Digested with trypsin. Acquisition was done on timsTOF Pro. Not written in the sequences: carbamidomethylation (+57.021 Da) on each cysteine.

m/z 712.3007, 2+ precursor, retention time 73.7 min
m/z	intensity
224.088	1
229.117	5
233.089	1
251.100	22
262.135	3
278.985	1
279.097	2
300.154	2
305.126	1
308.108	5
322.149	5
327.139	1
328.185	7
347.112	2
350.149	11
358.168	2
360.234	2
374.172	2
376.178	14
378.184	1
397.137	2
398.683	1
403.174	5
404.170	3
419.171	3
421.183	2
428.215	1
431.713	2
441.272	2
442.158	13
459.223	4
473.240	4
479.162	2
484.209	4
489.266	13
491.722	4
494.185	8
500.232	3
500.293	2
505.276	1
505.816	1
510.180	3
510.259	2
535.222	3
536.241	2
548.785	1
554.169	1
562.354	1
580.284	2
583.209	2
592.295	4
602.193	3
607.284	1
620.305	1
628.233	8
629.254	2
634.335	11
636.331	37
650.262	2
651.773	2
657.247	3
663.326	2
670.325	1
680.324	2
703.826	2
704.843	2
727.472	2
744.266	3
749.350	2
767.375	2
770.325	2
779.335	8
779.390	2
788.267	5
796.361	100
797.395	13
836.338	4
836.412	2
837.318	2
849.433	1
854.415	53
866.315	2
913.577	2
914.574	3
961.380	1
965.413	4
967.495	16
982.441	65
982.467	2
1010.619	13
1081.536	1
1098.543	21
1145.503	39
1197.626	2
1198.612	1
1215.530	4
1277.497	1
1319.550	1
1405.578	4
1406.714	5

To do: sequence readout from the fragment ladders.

At charge 2+, a precursor m/z of 712.3007 gives a neutral mass of 1422.587 Da.

We read the y series from the C-terminus, starting from water plus a proton (19.018):
y2 262.135: +243.117 = possibly D + K, or G + W, or R + S (order not shown)
y3 376.178: +114.043 = N
y4 489.266: +113.088 = L/I
y5 636.331: +147.065 = F
y6 796.361: +160.030 = C(+57.02)
y7 982.441: +186.080 = W
y8 1145.503: +163.062 = Y
MH+ exceeds the last y ion by 278.09, corresponding to possibly D + Y, or F + M, or M + M(+15.99) (order not shown)

Stepping through the b ions from the N-terminus, beginning from a proton (1.007):
b2 279.097: +278.090 = possibly D + Y, or F + M, or M + M(+15.99) (order not shown)
b3 442.158: +163.061 = Y
b4 628.233: +186.075 = W
b5 788.267: +160.034 = C(+57.02)
b ion 1277.497: +489.230 = a gap that this step does not resolve
Subtract the last b ion from the whole peptide (MH+, less water): 128.09 = K

Across the two ladders, b 1277.497 to the complement of y 262.135: 115.03 = D

From these steps alone: {278.090}YWCFLNDK. L stands for leucine or isoleucine, which have the same mass.

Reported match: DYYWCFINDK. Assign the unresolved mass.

- DY: calculated 278.090, observed 278.090
Its calculated mass is 1422.591 Da, and the precursor gives 1422.587.

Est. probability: 99%
Assigned peaks: y2 at 262.135, y3 at 376.178, y4 at 489.266, y5 at 636.331, y6 at 796.361, y6²⁺ at 398.683, y7 at 982.441, y7²⁺ at 491.722, y8 at 1145.503, b2 at 279.097, b3 at 442.158, b4 at 628.233, b5 at 788.267, b9 at 1277.497, y3-H2O at 358.168, y6-NH3 at 779.335, y7-NH3 at 965.413, a2 at 251.100, internal YW at 350.149, internal WCF at 494.185, internal YWC at 510.180, internal YWCF at 657.247